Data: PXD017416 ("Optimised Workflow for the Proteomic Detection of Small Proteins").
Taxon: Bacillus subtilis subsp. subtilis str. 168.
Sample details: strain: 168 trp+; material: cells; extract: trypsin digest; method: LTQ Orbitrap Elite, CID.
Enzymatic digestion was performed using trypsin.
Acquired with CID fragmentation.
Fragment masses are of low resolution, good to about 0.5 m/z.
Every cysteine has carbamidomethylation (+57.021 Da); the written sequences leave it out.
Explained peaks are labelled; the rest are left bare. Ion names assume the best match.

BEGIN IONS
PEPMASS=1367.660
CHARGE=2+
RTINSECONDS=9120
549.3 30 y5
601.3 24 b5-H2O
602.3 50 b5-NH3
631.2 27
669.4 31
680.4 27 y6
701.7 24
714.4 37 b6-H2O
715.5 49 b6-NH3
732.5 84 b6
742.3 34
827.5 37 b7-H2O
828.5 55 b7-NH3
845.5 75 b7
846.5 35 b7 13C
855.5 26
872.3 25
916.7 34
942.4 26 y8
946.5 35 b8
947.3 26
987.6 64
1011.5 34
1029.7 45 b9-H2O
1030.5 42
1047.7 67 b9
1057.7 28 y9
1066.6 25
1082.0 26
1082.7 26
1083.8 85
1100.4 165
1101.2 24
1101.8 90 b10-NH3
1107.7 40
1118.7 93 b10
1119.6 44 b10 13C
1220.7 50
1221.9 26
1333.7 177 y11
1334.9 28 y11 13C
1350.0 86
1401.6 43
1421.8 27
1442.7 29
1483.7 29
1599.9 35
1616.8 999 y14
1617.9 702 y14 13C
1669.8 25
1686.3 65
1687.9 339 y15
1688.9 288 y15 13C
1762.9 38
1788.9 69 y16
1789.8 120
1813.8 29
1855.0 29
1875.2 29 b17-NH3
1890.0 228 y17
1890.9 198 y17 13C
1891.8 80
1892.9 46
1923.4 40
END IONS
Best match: EFNIDLITTAPSVIYDVYMTDGEK
Estimated confidence: 99%
Also possible: none
Mods: none; Calculated mass: 2733.3095 Da; From protein: Elongation factor 4 (lepA, P37949); Position in protein: 368-391; Stretches of unproven order: E1-L6, P11-V13, I14-Y15, V17-Y18, T20-K24